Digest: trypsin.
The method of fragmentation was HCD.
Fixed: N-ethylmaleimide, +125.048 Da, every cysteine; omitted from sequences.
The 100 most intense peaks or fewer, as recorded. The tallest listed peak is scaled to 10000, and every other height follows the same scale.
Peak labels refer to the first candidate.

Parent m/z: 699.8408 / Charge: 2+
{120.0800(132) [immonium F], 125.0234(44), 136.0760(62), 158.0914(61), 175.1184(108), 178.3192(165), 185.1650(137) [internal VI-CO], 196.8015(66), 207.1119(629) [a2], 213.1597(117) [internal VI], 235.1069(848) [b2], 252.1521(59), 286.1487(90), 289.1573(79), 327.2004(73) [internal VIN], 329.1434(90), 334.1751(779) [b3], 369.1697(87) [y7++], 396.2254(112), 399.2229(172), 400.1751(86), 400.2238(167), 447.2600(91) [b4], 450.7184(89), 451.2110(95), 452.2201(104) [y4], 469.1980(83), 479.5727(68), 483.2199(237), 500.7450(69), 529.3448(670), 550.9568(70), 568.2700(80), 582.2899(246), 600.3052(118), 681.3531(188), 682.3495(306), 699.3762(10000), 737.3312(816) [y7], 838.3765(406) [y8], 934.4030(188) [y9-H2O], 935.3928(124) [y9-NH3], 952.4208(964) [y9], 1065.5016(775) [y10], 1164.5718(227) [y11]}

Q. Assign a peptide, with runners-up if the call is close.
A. SFVINTPGMSSMK
How sure: firm

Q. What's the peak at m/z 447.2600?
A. The peak at m/z 447.2600 is b4: the first 4 residues (SFVI), charge 1+.

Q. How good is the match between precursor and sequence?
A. The calculated m/z equals 699.8414; accordingly, the error equals -0.9 ppm.

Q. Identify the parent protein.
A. Acyl-coenzyme A oxidase (RHTO0S_11e00430g, A0A061B6E1, Rhodotorula toruloides), residues 181 to 193; it is shared, with other genes numbering 2.